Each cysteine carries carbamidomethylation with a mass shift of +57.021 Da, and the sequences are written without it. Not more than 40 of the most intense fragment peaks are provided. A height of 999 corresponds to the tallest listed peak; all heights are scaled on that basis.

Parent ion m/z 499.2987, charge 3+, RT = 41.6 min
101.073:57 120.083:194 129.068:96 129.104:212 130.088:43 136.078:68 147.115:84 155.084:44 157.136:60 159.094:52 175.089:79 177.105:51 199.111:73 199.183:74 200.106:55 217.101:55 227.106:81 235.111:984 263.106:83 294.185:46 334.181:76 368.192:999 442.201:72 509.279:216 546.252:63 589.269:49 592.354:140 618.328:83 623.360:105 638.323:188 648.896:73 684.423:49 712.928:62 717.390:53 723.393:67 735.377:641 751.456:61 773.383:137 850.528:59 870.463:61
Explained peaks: 147.115 [y1 +K], 623.360 [y5], 751.456 [y6 +K], 850.528 [y7 +V], 592.354 [y10^2 +GYL], 648.896 [y11^2 +I], 712.928 [y13^2 +GA], 129.068 [b2 +AG], 200.106 [b3 +A], 129.104 [y1-18], 130.088 [y1-17], 509.279 [y4-17], 101.073 [a2], 136.078 [immonium Y]
Top candidate: AGAIGYLVKPLHEK (confident, 99%)
Molecular formula: C70H114N18O18
Calculated mass: 1494.8558 Da
Mass error: +12.3 ppm
Intensity explained: 23%
Cleavages seen: 8 of 13
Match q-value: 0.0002
Organism: Brochothrix thermosphacta
Order taken from the database: G5-L7, P10-E13

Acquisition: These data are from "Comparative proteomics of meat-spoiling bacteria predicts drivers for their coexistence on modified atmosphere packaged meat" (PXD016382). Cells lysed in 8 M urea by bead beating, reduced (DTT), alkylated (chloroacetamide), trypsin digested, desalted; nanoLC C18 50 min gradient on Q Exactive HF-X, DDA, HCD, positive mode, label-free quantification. The sample: material: bacterial cells; medium: meat simulation medium; time: exponential growth phase. Cleaved with trypsin. Fragmentation: HCD; instrument: Q Exactive HF-X.